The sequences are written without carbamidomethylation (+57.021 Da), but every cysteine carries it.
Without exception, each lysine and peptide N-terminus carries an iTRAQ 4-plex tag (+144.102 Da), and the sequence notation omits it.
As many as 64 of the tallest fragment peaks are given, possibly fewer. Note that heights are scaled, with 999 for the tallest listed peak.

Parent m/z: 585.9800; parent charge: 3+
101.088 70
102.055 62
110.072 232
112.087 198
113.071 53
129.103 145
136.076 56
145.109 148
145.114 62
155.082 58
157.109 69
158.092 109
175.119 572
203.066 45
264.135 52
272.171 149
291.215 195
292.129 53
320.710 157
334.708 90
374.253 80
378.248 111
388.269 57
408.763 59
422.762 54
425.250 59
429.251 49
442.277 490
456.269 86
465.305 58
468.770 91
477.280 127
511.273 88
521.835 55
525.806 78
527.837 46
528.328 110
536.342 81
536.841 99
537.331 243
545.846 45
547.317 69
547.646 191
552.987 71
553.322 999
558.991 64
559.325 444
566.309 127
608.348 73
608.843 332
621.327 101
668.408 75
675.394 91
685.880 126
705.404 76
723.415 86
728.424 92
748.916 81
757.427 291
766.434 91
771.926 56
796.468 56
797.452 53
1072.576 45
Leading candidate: KGGHERPPS[Phospho]PGLR [almost certain]
Modifications: phosphorylation on S9; Precursor mass error: -0.2 ppm; Backbone bonds with an ion: 6 of 12; From protein: Pleckstrin homology-like domain family B member 1 (Phldb1, Q6PDH0); Protein positions: 317-329; Observed mass: 1754.918 Da; Order taken from the database: K1-H4, P8-S9, P10-L12
Ions assigned: {"imm(E)": 102.055, "imm(H)": 110.072, "imm(R-NH3)": 112.087, "tag ion": 145.109, "internal PG": 155.082, "y1-H2O": 157.109, "y1-NH3": 158.092, "y1": 175.119, "b4^2": 334.708, "y4-NH3": 425.250, "y4": 442.277, "b6-NH3^2": 468.770, "b6^2": 477.280, "b7^2": 525.806, "precursor-H3PO4^3": 553.322, "y6-H3PO4": 608.348, "b9-H3PO4^2": 608.843, "y12-H3PO4^2": 621.327, "b4": 668.408, "b11-H3PO4^2": 685.880, "y7-H3PO4": 705.404, "b5": 797.452}

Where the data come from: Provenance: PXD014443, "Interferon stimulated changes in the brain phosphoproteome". Species of origin: Mus musculus. Recorded for this sample: material: primary astrocytes; extract: singly phosphorylated peptides; fraction: 2. Enzymatic digestion was performed using trypsin. Data were collected on Q Exactive.